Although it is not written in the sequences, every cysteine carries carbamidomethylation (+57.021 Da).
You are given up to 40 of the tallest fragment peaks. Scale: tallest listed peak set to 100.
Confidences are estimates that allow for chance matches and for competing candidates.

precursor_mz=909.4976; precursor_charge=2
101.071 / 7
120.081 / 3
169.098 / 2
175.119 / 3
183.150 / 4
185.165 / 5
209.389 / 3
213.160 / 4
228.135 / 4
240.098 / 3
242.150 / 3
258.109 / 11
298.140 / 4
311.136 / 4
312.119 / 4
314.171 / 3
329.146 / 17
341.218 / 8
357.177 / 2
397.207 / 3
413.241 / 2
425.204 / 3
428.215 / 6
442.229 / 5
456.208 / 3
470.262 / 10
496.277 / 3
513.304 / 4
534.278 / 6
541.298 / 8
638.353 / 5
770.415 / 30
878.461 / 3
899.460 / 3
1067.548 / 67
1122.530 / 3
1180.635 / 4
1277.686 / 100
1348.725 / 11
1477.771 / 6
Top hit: LVQEAPIPAEPGALQER
Certainty: very high
Elemental formula: C80H132N22O26
Error: +6.8 ppm
Source protein: Envoplakin (EVPL, Q92817)
Position in protein: 655-671
Ion assignments: [(101.071, "Imm-Q"), (169.098, "int(AP)"), (175.119, "y1"), (185.165, "a2"), (213.160, "b2"), (228.135, "int(VQ)"), (240.098, "int(QE-H2O)"), (242.150, "int(LQ)"), (258.109, "int(QE)"), (298.140, "int(EAP)"), (311.136, "int(QEA-H2O)"), (329.146, "int(QEA)"), (341.218, "b3"), (357.177, "int(VQE)"), (428.215, "int(VQEA)"), (442.229, "int(ALQE)"), (470.262, "b4"), (513.304, "a5"), (534.278, "y10++"), (541.298, "b5"), (638.353, "b6"), (770.415, "y7"), (899.460, "y8"), (1067.548, "y10"), (1180.635, "y11"), (1277.686, "y12"), (1348.725, "y13"), (1477.771, "y14")]

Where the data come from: The sample was obtained from Homo sapiens. Conditions of this sample: material: stimulated saliva; extract: LysC and trypsin digest; method: nano-LC C18 reversed phase, Q Exactive HF, top12 DDA HCD. Fragmentation = HCD.